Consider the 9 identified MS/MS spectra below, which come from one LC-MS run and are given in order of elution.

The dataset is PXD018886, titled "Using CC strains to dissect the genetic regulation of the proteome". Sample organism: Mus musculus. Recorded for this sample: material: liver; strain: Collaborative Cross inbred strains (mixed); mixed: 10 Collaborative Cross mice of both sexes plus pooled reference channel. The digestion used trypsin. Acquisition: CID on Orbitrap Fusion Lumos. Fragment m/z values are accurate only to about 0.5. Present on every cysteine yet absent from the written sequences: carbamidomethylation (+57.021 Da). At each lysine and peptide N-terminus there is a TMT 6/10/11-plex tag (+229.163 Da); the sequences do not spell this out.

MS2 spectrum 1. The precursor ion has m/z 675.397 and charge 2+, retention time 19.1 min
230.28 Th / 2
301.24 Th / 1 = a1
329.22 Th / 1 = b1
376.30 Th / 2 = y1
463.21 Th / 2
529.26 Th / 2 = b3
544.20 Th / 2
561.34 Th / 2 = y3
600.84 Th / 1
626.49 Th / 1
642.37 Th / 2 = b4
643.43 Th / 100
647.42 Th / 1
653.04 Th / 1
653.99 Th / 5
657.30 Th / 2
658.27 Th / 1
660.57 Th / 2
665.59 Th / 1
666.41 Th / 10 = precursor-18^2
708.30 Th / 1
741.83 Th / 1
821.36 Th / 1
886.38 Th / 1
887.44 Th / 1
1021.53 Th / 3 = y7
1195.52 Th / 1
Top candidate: VAELM[Oxidation]GQK
Match probability: 90%

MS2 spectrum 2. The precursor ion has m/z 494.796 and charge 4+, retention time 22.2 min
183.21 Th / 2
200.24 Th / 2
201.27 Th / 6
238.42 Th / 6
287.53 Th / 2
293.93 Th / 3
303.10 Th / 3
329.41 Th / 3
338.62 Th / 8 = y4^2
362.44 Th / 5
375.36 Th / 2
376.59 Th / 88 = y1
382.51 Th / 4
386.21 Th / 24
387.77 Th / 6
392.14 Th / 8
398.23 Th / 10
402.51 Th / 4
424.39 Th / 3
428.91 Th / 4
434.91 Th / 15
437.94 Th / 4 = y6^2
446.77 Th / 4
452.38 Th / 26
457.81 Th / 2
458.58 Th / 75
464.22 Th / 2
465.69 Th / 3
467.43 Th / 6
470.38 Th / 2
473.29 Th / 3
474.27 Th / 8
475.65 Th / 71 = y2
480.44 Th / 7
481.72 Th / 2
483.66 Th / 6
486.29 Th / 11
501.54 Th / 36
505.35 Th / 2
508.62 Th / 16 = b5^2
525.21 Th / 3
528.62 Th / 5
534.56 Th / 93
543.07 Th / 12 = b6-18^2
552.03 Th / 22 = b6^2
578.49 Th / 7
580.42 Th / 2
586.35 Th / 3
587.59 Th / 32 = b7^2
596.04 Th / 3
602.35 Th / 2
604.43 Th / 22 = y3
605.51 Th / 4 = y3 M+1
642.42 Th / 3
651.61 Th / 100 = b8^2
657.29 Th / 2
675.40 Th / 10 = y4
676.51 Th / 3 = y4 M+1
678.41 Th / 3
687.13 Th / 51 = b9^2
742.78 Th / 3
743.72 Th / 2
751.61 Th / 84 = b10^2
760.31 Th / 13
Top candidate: AKDELSAQAEVK
Match probability: 99%

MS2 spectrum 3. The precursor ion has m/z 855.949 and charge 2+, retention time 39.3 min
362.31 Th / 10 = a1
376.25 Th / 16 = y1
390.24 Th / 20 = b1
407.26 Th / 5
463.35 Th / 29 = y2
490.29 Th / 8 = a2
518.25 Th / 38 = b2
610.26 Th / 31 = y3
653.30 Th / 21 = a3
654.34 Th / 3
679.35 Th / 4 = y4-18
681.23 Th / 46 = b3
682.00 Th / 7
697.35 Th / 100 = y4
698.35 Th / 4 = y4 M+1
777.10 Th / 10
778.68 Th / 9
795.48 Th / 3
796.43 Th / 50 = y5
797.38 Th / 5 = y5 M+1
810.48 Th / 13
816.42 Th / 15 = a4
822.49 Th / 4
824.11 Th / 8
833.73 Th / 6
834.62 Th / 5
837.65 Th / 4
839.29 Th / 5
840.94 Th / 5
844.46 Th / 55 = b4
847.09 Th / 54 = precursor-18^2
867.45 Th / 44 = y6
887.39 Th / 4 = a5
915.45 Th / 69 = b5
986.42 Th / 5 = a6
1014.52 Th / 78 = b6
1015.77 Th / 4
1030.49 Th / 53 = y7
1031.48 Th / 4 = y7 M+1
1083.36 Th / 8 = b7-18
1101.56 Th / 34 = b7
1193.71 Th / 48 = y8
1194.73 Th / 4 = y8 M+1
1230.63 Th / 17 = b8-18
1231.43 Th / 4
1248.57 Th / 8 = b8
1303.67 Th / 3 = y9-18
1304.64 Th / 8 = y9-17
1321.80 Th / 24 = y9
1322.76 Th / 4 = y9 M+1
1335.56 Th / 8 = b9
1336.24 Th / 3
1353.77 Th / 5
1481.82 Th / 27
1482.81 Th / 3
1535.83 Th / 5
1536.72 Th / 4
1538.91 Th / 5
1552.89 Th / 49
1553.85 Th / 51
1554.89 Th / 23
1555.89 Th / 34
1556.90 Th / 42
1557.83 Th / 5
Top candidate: CQYYAVSFSK
Match probability: 99%

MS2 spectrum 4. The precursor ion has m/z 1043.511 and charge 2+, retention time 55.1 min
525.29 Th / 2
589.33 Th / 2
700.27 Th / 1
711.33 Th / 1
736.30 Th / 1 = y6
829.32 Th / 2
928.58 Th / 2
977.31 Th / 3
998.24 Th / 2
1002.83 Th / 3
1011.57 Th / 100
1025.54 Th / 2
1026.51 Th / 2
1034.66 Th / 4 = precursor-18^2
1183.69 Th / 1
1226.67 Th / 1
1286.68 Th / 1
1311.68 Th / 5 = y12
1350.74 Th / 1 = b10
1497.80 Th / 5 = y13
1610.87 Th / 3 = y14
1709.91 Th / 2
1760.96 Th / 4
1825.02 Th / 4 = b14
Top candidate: M[Oxidation]VIWGANAYVTEEDSR
Match probability: 90%

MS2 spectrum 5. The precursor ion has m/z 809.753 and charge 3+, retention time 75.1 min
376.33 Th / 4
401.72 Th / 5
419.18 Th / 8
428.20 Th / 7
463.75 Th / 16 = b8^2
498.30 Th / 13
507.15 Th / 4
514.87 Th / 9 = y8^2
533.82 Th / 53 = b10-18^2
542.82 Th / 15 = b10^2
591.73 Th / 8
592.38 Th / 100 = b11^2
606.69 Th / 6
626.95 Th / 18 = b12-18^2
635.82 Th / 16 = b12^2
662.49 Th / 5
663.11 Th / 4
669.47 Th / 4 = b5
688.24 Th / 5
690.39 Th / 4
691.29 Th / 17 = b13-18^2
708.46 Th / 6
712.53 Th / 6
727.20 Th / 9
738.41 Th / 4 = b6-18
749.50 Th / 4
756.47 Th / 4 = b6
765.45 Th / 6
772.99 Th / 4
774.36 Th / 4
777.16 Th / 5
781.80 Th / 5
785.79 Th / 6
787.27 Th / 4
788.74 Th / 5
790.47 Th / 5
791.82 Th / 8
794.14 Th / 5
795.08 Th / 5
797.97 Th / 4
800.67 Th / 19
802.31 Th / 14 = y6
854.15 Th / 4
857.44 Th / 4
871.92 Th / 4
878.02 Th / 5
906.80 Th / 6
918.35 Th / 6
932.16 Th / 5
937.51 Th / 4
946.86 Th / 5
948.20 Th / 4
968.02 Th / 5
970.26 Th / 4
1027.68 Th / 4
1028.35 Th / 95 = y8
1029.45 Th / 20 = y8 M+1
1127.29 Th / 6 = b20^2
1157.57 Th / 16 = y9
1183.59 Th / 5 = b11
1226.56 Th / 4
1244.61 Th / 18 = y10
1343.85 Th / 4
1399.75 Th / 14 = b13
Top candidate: SPALASVASAVSEPEPQCELR
Match probability: 90%

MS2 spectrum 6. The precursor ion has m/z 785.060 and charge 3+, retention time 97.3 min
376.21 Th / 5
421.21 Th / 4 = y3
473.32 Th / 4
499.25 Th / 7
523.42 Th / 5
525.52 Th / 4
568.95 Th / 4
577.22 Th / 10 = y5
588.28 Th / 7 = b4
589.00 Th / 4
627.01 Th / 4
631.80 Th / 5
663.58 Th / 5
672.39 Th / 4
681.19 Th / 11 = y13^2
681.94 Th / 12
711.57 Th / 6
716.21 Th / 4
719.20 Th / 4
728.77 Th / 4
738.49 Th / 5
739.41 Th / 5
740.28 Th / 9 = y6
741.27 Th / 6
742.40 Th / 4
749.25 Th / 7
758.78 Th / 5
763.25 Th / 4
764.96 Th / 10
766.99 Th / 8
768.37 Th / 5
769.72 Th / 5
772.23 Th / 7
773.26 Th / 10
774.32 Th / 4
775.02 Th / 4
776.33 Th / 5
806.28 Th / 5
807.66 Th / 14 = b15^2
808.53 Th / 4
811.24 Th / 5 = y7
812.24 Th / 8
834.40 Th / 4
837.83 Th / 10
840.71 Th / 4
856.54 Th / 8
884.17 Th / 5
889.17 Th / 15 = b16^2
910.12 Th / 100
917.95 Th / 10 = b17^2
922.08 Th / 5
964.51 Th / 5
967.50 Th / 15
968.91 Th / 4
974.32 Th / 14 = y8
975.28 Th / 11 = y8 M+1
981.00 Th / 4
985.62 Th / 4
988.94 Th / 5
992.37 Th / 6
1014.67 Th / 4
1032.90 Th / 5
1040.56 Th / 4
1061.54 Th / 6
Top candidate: ISGTAFSVGSGSVYAYGVMDR
Match probability: 90%

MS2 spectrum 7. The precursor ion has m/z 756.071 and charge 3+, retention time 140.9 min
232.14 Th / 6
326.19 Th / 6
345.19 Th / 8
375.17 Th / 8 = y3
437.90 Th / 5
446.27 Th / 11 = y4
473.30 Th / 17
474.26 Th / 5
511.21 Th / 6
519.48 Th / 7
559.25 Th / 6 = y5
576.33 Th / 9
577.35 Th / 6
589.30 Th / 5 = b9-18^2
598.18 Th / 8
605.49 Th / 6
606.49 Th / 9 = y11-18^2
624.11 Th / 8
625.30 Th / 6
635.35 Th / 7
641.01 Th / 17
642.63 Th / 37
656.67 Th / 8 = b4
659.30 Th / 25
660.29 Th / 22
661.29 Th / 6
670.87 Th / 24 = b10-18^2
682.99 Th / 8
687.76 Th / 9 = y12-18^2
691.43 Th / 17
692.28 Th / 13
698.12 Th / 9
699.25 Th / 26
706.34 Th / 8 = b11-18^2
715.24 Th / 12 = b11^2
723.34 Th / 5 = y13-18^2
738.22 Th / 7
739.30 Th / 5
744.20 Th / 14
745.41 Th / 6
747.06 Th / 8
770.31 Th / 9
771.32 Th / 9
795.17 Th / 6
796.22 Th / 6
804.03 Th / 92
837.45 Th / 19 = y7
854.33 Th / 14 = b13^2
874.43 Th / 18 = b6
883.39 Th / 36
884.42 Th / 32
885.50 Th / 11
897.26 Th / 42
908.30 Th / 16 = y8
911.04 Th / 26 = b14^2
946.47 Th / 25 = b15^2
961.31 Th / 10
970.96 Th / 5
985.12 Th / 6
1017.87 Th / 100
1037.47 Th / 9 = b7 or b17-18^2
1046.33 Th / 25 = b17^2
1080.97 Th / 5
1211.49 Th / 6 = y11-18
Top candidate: LLTVFAYGTYADYLAEAR
Match probability: 90%

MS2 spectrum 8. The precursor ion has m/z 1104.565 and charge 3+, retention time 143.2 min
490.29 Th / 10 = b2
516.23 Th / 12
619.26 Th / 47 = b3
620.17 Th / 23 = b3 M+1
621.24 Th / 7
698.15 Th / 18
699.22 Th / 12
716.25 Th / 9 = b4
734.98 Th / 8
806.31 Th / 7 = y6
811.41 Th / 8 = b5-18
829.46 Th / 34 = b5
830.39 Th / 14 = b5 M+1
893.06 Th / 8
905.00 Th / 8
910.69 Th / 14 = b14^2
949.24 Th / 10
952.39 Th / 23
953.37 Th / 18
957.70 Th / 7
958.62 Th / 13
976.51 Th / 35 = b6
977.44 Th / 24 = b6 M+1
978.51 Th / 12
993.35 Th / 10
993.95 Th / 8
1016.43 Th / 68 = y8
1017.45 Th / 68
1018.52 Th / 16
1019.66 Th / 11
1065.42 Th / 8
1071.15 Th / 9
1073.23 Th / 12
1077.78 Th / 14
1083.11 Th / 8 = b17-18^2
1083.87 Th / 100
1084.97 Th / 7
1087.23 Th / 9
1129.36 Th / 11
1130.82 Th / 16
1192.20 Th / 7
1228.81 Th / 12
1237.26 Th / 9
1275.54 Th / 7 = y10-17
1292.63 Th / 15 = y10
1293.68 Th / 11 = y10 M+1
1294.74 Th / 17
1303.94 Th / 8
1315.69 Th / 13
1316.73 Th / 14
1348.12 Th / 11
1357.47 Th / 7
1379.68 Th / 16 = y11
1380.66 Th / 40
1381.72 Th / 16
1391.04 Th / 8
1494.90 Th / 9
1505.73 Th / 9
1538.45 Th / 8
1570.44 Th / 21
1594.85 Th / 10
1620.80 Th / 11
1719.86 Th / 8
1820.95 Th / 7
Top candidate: FLEPIFQPTSDDVTISYLPLAHM[Oxidation]FER
Match probability: 90%

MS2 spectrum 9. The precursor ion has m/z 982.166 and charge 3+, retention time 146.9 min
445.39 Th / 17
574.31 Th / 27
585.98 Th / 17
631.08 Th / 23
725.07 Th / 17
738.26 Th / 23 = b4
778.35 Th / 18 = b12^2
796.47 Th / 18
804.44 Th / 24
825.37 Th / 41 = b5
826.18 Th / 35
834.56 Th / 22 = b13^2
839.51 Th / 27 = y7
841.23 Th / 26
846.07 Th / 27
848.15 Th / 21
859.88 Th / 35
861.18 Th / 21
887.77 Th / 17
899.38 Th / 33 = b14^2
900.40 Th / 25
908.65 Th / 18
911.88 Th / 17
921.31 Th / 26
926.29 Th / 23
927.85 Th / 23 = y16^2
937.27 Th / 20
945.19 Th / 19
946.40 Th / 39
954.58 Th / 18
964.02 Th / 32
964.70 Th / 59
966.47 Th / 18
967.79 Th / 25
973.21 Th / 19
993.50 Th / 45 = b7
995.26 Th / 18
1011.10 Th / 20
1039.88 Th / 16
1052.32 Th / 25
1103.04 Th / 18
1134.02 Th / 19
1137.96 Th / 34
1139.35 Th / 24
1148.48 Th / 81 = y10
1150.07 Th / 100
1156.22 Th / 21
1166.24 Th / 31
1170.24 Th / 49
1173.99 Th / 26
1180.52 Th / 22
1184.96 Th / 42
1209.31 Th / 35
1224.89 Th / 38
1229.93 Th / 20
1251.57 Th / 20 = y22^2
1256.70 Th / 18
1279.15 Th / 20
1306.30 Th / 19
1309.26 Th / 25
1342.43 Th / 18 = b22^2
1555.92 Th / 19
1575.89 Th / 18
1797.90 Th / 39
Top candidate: TLFFSPAPDSFDLEPVLDSFDLSR
Match probability: 90%